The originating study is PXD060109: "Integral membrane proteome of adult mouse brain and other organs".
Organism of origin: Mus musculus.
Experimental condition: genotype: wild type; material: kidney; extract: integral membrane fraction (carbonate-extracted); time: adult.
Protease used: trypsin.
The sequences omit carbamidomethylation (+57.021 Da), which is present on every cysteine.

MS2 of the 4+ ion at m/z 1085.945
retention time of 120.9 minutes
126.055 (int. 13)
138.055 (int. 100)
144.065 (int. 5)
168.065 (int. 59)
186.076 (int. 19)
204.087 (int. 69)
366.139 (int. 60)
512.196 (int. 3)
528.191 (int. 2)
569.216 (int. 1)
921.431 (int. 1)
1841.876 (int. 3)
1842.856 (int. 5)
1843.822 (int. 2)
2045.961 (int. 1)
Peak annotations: -
Candidate sequences: none found